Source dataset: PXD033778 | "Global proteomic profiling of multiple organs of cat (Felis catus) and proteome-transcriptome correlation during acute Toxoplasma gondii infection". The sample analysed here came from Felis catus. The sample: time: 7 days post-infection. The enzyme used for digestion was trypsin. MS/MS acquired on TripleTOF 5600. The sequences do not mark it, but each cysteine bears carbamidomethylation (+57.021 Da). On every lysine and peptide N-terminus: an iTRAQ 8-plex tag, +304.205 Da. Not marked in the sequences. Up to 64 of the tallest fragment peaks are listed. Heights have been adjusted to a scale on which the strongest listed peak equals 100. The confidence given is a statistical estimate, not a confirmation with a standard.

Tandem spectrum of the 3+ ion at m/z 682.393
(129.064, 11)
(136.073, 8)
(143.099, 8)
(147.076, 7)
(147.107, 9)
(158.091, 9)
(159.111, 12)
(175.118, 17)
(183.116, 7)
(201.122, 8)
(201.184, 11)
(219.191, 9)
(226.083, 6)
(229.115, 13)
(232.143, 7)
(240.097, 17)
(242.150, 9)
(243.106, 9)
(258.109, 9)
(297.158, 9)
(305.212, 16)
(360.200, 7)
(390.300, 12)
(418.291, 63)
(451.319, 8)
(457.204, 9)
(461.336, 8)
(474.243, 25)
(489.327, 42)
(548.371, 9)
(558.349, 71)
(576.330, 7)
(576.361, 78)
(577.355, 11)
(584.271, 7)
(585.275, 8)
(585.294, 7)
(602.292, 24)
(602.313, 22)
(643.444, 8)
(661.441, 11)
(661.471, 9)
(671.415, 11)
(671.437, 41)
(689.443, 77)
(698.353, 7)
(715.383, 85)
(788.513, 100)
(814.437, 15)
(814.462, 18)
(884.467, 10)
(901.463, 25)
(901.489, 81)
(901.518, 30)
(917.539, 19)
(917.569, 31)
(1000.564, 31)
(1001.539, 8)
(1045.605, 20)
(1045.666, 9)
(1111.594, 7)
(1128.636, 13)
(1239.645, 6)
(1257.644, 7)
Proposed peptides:
1. LASIVEQVSVLQNQGR - 99%
Modifications: only the fixed ones | Molecular formula: C81[13C]7H153N26[15N]O28 | Theoretical neutral mass: 2044.1584 Da | Share of listed intensity explained: 76% | Backbone bonds with an ion: 15 of 15 | Protein match: Delta-1-pyrroline-5-carboxylate synthase (ALDH18A1, A0ABI7WVH9) | Position in protein: 97-112 | Species: Felis catus | Order not shown by the fragments: none
Ions assigned:
(129.064, 11) ?
(136.073, 8) ?
(143.099, 8) ?
(147.076, 7) ?
(147.107, 9) ?
(158.091, 9) y1-NH3
(159.111, 12) ?
(175.118, 17) y1
(183.116, 7) ?
(201.122, 8) internal SI
(201.184, 11) ?
(219.191, 9) ?
(226.083, 6) ?
(229.115, 13) y4-NH3++
(232.143, 7) y2
(240.097, 17) internal EQ-H2O
(242.150, 9) internal LQ
(243.106, 9) internal QN
(258.109, 9) internal EQ
(297.158, 9) ?
(305.212, 16) cleaved tag
(360.200, 7) y3
(390.300, 12) a1
(418.291, 63) b1
(451.319, 8) ?
(457.204, 9) ?
(461.336, 8) a2
(474.243, 25) y4
(489.327, 42) b2
(548.371, 9) a3
(558.349, 71) b3-H2O
(576.330, 7) ?
(576.361, 78) b3
(577.355, 11) ?
(584.271, 7) ?
(585.275, 8) y5-NH3
(585.294, 7) ?
(602.292, 24) y5
(602.313, 22) ?
(643.444, 8) ?
(661.441, 11) ?
(661.471, 9) ?
(671.415, 11) ?
(671.437, 41) b4-H2O
(689.443, 77) b4
(698.353, 7) y6-NH3
(715.383, 85) y6
(788.513, 100) b5
(814.437, 15) y15++
(814.462, 18) y7
(884.467, 10) y8-NH3
(901.463, 25) ?
(901.489, 81) y8
(901.518, 30) ?
(917.539, 19) ?
(917.569, 31) b6
(1000.564, 31) y9
(1001.539, 8) ?
(1045.605, 20) b7
(1045.666, 9) ?
(1111.594, 7) y10-NH3
(1128.636, 13) ?
(1239.645, 6) y11-H2O
(1257.644, 7) y11